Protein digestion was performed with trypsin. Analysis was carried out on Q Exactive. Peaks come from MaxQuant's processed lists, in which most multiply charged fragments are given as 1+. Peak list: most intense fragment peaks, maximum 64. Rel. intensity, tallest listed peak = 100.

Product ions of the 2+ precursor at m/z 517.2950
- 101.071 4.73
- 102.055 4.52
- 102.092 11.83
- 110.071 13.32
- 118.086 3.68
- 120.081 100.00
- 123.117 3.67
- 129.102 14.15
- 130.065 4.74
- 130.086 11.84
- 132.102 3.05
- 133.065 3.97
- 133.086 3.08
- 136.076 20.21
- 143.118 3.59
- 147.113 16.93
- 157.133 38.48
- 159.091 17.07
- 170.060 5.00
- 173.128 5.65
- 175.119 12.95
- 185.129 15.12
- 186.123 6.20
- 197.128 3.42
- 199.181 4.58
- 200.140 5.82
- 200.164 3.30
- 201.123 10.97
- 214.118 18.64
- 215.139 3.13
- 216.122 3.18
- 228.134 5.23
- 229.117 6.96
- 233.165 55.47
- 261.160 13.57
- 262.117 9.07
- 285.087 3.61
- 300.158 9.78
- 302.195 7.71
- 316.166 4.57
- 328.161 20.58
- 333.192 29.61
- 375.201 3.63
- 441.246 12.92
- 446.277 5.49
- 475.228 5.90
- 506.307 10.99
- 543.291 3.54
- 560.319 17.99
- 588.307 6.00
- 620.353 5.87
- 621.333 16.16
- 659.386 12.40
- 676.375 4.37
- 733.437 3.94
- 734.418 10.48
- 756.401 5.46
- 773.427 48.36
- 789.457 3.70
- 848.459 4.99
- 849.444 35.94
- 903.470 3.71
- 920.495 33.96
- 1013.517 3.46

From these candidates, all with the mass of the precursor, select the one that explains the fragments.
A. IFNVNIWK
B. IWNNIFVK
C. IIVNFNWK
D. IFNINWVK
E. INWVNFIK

Choice A (IFNVNIWK).

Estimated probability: 99%
Annotated peaks: {"F immonium": 120.08, "a2": 233.17, "y6": 773.43, "y7": 920.50, "y2": 333.19, "NVN internal": 328.16, "NV internal": 214.12, "y4": 560.32, "W immonium": 159.09, "y1": 147.11, "y1-H2O": 129.10, "b2": 261.16, "NVNI internal": 441.25, "y5": 659.39, "y1-NH3": 130.09, "FN internal": 262.12, "NV-CO internal": 186.12, "b5": 588.31, "FNVN internal": 475.23, "NI-CO internal": 200.14, "y3": 446.28, "y6-NH3": 756.40, "NI internal": 228.13, "y2-NH3": 316.17, "y7-NH3": 903.47, "b3": 375.20, "y4-NH3": 543.29}